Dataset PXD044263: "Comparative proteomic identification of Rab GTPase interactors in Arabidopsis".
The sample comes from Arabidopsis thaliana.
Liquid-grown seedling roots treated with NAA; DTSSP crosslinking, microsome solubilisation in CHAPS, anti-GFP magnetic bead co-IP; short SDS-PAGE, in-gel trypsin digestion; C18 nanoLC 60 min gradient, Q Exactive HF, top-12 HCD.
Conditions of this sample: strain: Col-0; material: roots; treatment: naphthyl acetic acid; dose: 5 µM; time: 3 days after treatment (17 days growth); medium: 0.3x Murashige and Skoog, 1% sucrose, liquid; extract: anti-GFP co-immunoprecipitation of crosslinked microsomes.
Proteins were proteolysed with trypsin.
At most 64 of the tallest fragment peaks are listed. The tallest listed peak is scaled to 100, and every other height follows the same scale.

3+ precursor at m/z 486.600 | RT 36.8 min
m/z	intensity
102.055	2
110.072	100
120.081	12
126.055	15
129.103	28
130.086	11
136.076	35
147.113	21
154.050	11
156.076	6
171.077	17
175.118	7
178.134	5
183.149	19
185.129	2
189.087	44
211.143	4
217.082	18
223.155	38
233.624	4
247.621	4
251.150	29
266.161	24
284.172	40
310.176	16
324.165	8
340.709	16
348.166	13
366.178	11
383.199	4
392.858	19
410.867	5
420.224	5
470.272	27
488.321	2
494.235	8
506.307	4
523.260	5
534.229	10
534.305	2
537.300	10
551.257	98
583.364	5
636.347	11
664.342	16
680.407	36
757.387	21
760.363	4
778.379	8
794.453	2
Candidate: HIDQGINPISVHK (99%)
Molecular formula: C64H104N20O19
Monoisotopic mass: 1456.7787 Da
Cleavages seen: 9 of 12
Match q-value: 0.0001
Observed mass: 1456.778 Da
Annotated peaks: 147.113 y1, 284.172 y2, 470.272 y4, 680.407 y6, 340.709 y6(2+), 794.453 y7, 251.150 b2, 366.178 b3, 494.235 b4, 247.621 b4(2+), 551.257 b5, 664.342 b6, 778.379 b7, 129.103 y1-H2O, 130.086 y1-NH3, 266.161 y2-H2O, 348.166 b3-H2O, 534.229 b5-NH3, 324.165 b6-NH3(2+), 223.155 a2, 523.260 a5, 636.347 a6, 183.149 int(PI-CO), 211.143 int(PI), 534.305 int(PISVH), 110.072 imm(H)